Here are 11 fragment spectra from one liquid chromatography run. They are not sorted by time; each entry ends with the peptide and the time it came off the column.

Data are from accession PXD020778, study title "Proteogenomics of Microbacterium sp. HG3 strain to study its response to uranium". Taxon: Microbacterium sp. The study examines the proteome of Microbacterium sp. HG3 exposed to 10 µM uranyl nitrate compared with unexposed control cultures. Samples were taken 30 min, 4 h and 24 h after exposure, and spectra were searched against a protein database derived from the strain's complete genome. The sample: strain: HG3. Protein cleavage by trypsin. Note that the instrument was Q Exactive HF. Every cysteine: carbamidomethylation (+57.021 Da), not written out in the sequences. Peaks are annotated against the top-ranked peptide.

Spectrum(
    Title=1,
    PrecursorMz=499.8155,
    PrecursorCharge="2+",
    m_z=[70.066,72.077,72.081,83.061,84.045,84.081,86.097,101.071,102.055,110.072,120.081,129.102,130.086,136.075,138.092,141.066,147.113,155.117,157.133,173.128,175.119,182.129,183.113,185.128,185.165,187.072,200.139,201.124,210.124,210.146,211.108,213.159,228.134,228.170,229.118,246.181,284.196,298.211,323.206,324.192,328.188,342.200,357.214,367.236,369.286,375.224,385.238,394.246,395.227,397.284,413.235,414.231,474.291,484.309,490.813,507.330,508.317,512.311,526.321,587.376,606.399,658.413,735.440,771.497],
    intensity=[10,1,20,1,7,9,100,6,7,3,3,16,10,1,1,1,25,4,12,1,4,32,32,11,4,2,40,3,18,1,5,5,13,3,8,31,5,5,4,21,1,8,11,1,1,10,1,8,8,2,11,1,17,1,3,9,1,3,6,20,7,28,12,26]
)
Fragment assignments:
147.113 → y1 +K
246.181 → y2 +V
375.224 → y3 +E
474.291 → y4 +V
587.376 → y5 +L
658.413 → y6 +A
771.497 → y7 +L
228.134 → b2 +QV
129.102 → y1-H2O
130.086 → y1-NH3
228.170 → y2-H2O
357.214 → y3-H2O
210.124 → b2-H2O
211.108 → b2-NH3
323.206 → b3-H2O
324.192 → b3-NH3
394.246 → b4-H2O
395.227 → b4-NH3
507.330 → b5-H2O
508.317 → b5-NH3
606.399 → b6-H2O
735.440 → b7-H2O
101.071 → a1
200.139 → a2
490.813 → parent-H2O++
157.133 → int LA-CO
185.128 → int LA
185.165 → int VL-CO
201.124 → int VE-CO
213.159 → int VL
229.118 → int VE
284.196 → int VLA
298.211 → int LAL
328.188 → int VEV
342.200 → int LVE
72.081 → immonium V
84.045 → immonium E-H2O
84.081 → immonium K-NH3
86.097 → immonium L/I
102.055 → immonium E
Candidate: QVLALVEVK
Confidence: high, 99%
RT (min): 56.1

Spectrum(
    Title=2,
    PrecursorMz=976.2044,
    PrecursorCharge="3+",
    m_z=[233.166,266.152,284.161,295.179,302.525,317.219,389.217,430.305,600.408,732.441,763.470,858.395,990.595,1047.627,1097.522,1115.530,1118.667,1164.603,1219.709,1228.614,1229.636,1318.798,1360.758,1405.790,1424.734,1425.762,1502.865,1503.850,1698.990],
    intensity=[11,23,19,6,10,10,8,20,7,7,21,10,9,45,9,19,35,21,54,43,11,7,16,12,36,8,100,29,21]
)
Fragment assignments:
317.219 → y3 +GLK
430.305 → y4 +I
600.408 → y6 +AV
763.470 → y7 +Y
990.595 → y9 +NI
1047.627 → y10 +G
1118.667 → y11 +A
1219.709 → y12 +T
1318.798 → y13 +V
1405.790 → y14 +S
1502.865 → y15 +P
1698.990 → y17 +PV
389.217 → b3 +IFQ
858.395 → b7
1115.530 → b9 +KE
1228.614 → b10 +I
1424.734 → b12 +PV
1097.522 → b9-H2O
233.166 → a2
266.152 → int VPS-H2O
284.161 → int VPS
Candidate: IFQM[Oxidation]HANKEIPVPSVTAGNIYAVIGLK
Confidence: high, 99%
RT (min): 83.0

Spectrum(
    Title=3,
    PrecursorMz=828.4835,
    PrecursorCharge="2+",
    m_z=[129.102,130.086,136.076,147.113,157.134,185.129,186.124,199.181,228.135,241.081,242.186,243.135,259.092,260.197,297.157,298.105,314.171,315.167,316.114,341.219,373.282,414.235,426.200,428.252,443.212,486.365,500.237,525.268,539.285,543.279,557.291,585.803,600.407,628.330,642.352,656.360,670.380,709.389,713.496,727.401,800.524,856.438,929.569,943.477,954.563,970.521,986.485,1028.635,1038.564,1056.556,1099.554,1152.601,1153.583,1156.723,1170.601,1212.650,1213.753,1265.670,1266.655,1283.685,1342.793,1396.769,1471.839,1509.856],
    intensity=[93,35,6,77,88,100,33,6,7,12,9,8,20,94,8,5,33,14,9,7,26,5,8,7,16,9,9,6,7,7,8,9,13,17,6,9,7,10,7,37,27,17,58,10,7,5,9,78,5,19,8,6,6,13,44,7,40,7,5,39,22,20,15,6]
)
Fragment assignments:
147.113 → y1 +K
260.197 → y2 +I
373.282 → y3 +I
486.365 → y4 +L
600.407 → y5 +N
713.496 → y6 +L
800.524 → y7 +S
929.569 → y8 +E
1028.635 → y9 +V
1156.723 → y10 +K
1213.753 → y11 +G
1342.793 → y12 +E
1471.839 → y13 +E
185.129 → b2 +AL
314.171 → b3 +E
443.212 → b4 +E
500.237 → b5 +G
628.330 → b6 +K
727.401 → b7 +V
856.438 → b8 +E
943.477 → b9 +S
1056.556 → b10 +L
1170.601 → b11 +N
585.803 → b11++
1283.685 → b12 +L
642.352 → b12++
1396.769 → b13 +I
1509.856 → b14 +I
129.102 → y1-H2O
130.086 → y1-NH3
242.186 → y2-H2O
709.389 → b7-H2O
1152.601 → b11-H2O
1153.583 → b11-NH3
1265.670 → b12-H2O
1266.655 → b12-NH3
157.134 → a2
186.124 → int GK
228.135 → int LN
241.081 → int EE-H2O
243.135 → int LE
259.092 → int EE
297.157 → int EGK-H2O
298.105 → int EEG-H2O
315.167 → int EGK
316.114 → int EEG
341.219 → int LNL
414.235 → int EGKV
428.252 → int SLNL
Candidate: ALEEGKVESLNLIIK
Confidence: high, 99%
RT (min): 62.0

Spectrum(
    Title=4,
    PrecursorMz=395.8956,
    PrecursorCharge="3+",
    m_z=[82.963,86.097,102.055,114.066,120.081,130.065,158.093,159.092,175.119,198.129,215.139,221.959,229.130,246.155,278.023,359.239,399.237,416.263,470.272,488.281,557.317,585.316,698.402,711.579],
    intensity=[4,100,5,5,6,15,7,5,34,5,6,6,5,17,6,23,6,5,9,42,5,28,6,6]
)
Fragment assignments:
175.119 → y1 +R
246.155 → y2 +A
359.239 → y3 +I
488.281 → y4 +E
399.237 → b3 +IRE
585.316 → b4 +W
698.402 → b5 +I
158.093 → y1-NH3
229.130 → y2-NH3
470.272 → y4-H2O
557.317 → a4
86.097 → immonium L/I
102.055 → immonium E
159.092 → immonium W
Candidate: IREWIEIAR
Confidence: high, 99%
RT (min): 46.4

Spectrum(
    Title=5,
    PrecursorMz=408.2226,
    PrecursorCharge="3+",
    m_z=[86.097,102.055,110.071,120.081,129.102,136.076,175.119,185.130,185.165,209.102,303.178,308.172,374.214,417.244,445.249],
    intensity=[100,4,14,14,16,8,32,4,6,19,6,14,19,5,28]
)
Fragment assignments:
175.119 → y1 +R
303.178 → y2 +Q
374.214 → y3 +A
445.249 → y4 +A
209.102 → b2 +AH
308.172 → b3 +V
185.130 → int LA
86.097 → immonium L/I
102.055 → immonium E
110.071 → immonium H
Candidate: AHVLDELAAQR
Confidence: high, 99%
RT (min): 31.6

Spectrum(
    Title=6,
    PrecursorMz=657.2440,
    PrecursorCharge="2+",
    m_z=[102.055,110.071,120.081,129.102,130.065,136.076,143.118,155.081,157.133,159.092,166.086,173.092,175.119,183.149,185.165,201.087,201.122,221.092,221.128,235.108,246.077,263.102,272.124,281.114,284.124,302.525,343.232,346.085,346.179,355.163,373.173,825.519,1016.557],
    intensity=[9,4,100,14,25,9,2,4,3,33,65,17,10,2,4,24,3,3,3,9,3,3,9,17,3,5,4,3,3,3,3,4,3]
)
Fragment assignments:
166.086 → y1 +F
281.114 → y2 +D
201.087 → b2 +AE
272.124 → b3 +A
373.173 → b4 +T
263.102 → y2-H2O
355.163 → b4-H2O
173.092 → a2
102.055 → immonium E
120.081 → immonium F
159.092 → immonium W
Candidate: AEATEDDDWDF
Confidence: high, 99%
RT (min): 83.8

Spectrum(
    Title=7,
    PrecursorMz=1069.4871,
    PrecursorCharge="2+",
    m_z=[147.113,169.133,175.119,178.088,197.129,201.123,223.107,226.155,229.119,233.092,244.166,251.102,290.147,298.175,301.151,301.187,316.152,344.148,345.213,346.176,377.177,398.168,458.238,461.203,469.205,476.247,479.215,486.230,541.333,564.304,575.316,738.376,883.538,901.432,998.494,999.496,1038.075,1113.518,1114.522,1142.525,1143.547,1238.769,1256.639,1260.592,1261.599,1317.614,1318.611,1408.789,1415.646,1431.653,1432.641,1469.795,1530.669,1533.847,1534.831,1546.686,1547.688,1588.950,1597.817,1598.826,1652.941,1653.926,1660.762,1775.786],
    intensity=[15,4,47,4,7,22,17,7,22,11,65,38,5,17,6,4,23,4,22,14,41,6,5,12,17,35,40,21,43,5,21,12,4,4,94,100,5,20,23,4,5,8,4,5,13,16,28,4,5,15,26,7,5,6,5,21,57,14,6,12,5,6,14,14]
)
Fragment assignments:
175.119 → y1 +R
290.147 → y2 +D
377.177 → y3 +S
476.247 → y4 +V
575.316 → y5 +V
738.376 → y6 +Y
901.432 → y7 +Y
998.494 → y8 +P
1113.518 → y9 +D
1260.592 → y10 +F
1317.614 → y11 +G
1431.653 → y12 +N
1546.686 → y13 +D
251.102 → b2 +YS
479.215 → b4 +ID
458.238 → y4-H2O
233.092 → b2-H2O
346.176 → b3-H2O
461.203 → b4-H2O
223.107 → a2
201.123 → int SI
229.119 → int ID
316.152 → int SID
344.148 → int DID
999.496 → y8 iso1
1114.522 → y9 iso1
Candidate: YSIDIDNGFDPYYVVSDR
Confidence: high, 99%
Probably mixed in: KGDNAPM[Oxidation]AVIELVLEPVTPK (2+), giving y1 147.113, y2 244.166, b3 301.151, y3 345.213, b5 486.230, y5 541.333
RT (min): 97.1

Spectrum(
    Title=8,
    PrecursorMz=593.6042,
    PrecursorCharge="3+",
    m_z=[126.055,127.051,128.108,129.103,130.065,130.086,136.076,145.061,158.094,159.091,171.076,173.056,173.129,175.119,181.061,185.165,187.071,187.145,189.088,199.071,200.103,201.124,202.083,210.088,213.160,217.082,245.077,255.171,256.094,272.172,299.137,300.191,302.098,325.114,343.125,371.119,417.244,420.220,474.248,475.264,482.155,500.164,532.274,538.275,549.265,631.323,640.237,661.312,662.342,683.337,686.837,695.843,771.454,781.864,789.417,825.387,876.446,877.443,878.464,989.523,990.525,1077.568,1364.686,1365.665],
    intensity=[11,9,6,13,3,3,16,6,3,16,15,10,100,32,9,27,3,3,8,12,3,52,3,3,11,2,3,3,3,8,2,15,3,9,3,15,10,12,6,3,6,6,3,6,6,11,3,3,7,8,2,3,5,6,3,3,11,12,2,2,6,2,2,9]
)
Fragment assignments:
175.119 → y1 +R
420.220 → y4 +SSA
549.265 → y5 +E
662.342 → y6 +I
474.248 → y8++ +ER
538.275 → y9++ +Q
631.323 → y10++ +W
695.843 → y11++ +E
781.864 → y13++ +GD
825.387 → y14++ +S
217.082 → b2 +ES
158.094 → y1-NH3
686.837 → y11-H2O++
199.071 → b2-H2O
256.094 → b3-H2O
371.119 → b4-H2O
500.164 → b5-H2O
189.088 → a2
302.098 → int GDE
159.091 → immonium W
Candidate: ESGDEWQERIESSAR
Confidence: high, 99%
Probably mixed in: SIVISGGSSLSKEDIER (3+), giving b2 201.124, b3 300.191, y3 417.244, y4 532.274, y5 661.312, y7 876.446, y8 989.523
RT (min): 39.9

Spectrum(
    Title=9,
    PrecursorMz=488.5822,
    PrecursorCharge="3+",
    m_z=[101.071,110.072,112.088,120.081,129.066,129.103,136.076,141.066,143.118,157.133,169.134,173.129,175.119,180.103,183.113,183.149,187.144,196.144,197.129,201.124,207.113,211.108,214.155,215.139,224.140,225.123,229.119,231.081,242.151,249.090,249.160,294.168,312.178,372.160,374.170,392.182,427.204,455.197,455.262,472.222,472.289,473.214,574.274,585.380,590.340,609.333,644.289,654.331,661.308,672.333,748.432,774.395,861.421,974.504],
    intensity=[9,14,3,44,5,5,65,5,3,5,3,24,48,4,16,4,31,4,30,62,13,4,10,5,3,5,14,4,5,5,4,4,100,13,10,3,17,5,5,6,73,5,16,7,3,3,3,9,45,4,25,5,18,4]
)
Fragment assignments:
175.119 → y1 +R
312.178 → y2 +H
427.204 → y3 +D
574.274 → y4 +F
661.308 → y5 +S
774.395 → y6 +L
861.421 → y7 +S
974.504 → y8 +L
242.151 → b2 +QL
294.168 → y2-H2O
224.140 → b2-H2O
225.123 → b2-NH3
372.160 → b3-NH3
472.222 → b4-H2O
672.333 → b6-H2O
101.071 → a1
214.155 → a2
173.129 → int LS-CO
183.113 → int LS-H2O
187.144 → int TL-CO
197.129 → int TL-H2O
201.124 → int LS
215.139 → int TL
231.081 → int M[Oxidation]T-H2O
249.090 → int M[Oxidation]T
110.072 → immonium H
112.088 → immonium R-NH3
120.081 → immonium F
Candidate: QLM[Oxidation]TLSLSFDHR
Confidence: high, 99%
RT (min): 54.2

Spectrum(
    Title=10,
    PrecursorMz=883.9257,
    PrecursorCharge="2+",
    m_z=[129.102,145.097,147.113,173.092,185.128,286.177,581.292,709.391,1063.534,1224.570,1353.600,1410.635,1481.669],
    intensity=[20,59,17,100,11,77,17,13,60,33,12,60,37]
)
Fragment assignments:
147.113 → y1 +K
581.292 → y5
709.391 → y6 +K
1224.570 → y11
1410.635 → y13 +GE
1481.669 → y14 +A
173.092 → b2 +TA
286.177 → b3 +L
129.102 → y1-H2O
145.097 → a2
185.128 → int AL
Candidate: TALAGEDDDAVKTAFDK
Confidence: fairly high, 90%
Alternative assignments: TALAGDDDEAVKTAFDK (very low, 5%)
The evidence is split between these peptides.
RT (min): 42.5

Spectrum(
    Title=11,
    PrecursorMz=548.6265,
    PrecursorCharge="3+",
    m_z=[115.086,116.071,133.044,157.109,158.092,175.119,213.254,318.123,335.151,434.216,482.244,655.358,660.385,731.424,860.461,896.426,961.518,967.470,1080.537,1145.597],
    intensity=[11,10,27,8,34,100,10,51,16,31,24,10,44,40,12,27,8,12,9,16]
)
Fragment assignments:
175.119 → y1 +R
335.151 → y2 +C
434.216 → y3 +V
660.385 → y5 +IL
731.424 → y6 +A
860.461 → y7 +E
961.518 → y8 +T
1145.597 → y10 +PS
655.358 → b12++
157.109 → y1-H2O
158.092 → y1-NH3
318.123 → y2-NH3
482.244 → b4-NH3
896.426 → b8-NH3
967.470 → b9-NH3
1080.537 → b10-NH3
133.044 → immonium C(cam)
Candidate: REGRPSTEAILVCR
Confidence: high, 99%
RT (min): 16.9